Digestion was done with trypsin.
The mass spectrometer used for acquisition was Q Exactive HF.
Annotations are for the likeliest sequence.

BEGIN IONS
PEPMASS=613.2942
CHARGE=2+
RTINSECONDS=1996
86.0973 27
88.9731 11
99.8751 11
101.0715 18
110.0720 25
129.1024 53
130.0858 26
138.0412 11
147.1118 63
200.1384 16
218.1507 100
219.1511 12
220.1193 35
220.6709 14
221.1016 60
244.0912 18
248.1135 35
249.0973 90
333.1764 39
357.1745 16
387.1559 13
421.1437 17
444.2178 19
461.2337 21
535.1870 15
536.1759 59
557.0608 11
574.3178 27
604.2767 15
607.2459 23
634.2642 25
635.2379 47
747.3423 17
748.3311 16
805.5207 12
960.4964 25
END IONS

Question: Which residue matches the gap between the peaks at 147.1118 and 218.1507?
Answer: A gap of 71.0389 fits alanine (A), residue mass 71.0371.

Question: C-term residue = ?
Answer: K, that is, lysine.

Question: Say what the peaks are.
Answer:
| m/z | ion |
|---|---|
| 147.11 | y1 +K |
| 218.15 | y2 +A |
| 333.18 | y3 +D |
| 461.23 | y4 +Q |
| 574.32 | y5 +L |
| 129.10 | y1-H2O |
| 130.09 | y1-NH3 |
| 200.14 | y2-H2O |
| 248.11 | b2-H2O |
| 249.10 | b2-NH3 |
| 421.14 | b4-NH3 |
| 535.19 | b5-H2O |
| 536.18 | b5-NH3 |
| 635.24 | b6-NH3 |
| 747.34 | b7-H2O |
| 748.33 | b7-NH3 |
| 101.07 | a1 |
| 244.09 | QD internal |
| 357.17 | LQD internal |
| 86.10 | imm. L/I |
| 110.07 | imm. H |

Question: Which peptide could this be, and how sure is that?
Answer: QHGDDVLQDAK (near certain)

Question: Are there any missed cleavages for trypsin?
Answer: Count: 0.